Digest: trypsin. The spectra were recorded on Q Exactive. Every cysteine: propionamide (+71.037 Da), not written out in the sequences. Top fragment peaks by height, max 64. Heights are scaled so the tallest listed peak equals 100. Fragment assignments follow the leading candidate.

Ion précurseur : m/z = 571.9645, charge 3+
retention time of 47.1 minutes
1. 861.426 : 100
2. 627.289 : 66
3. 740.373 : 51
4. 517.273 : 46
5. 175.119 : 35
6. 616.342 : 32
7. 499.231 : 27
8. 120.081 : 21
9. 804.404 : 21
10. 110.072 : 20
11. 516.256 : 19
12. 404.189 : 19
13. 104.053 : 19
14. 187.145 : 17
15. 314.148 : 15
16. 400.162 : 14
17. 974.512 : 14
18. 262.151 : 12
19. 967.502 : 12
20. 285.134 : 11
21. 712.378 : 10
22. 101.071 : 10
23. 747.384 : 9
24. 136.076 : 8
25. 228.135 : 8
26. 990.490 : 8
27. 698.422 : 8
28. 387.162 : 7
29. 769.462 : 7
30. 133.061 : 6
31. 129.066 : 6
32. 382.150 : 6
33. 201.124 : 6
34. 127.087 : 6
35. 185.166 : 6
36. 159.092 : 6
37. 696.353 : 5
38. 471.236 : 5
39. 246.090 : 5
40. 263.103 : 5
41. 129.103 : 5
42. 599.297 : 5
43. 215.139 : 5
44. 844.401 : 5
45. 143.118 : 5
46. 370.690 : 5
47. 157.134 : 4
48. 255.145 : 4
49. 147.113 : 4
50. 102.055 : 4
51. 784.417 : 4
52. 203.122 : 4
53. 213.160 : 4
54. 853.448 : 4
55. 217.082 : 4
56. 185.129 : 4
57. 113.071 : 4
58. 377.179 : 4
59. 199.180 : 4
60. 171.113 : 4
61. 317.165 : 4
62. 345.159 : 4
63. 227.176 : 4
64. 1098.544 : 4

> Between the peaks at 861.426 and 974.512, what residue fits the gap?
The separation is 113.086, consistent with leucine or isoleucine (L/I) at residue mass 113.084.

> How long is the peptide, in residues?
15 amino acid residues.

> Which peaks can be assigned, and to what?
ion	m/z
y1	175.12
y3	404.19
y4	517.27
y5	616.34
y6	747.38
y7	804.40
y8	861.43
y9	974.51
b2	285.13
b3	400.16
b4	499.23
b5	627.29
b5++	314.15
b6	740.37
b6++	370.69
b9	967.50
b10	1098.54
y3-NH3	387.16
y8-NH3	844.40
b3-H2O	382.15
a4	471.24
a5	599.30
a6	712.38
int(LG-CO)	143.12
int(LG)	171.11
int(VL-CO)	185.17
int(LL-CO)	199.18
int(VL)	213.16
int(LL)	227.18
int(VQ)	228.14
int(GGM)	246.09
int(FD)	263.10
int(GGMV)	345.16
Imm-Q	101.07
Imm-M	104.05
Imm-H	110.07
Imm-F	120.08

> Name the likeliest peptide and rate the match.
HFDVQLLGGMVLNDR (99%)

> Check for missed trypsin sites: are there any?
Missed sites: 0.

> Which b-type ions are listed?
b2, b3, b4, b5, b6, b9 and b10.